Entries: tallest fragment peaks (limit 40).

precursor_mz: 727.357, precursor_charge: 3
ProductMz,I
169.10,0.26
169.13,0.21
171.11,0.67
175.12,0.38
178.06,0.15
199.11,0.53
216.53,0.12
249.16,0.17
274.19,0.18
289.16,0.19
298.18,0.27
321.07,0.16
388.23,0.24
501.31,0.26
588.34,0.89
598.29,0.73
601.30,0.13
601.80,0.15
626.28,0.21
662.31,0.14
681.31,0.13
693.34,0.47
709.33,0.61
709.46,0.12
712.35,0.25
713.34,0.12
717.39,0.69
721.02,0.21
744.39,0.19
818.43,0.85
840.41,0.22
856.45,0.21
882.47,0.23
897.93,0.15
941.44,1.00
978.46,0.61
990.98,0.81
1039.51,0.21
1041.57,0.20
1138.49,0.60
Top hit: TPVSDRVTK[Carboxymethyl]C[Carbamidomethyl]C[Carbamidomethyl]TESLVNR
Probability: 0.75
Peak labels:
m/z 171.11: a2
m/z 175.12: y1
m/z 199.11: b2
m/z 289.16: y2
m/z 298.18: b3
m/z 321.07: int. C[Carbamidomethyl]C[Carbamidomethyl]
m/z 388.23: y3
m/z 501.31: y4
m/z 588.34: y5
m/z 717.39: y6
m/z 818.43: y7
m/z 856.45: b8
m/z 978.46: y8
m/z 1138.49: y9

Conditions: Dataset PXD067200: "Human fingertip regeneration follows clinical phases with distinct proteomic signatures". The sample was sourced from Homo sapiens. Conditions of this sample: material: wound fluid; clinical group: fingertip amputation wound; treatment: silicone finger cap. Enzyme used for proteolysis: trypsin. Run on Q Exactive HF.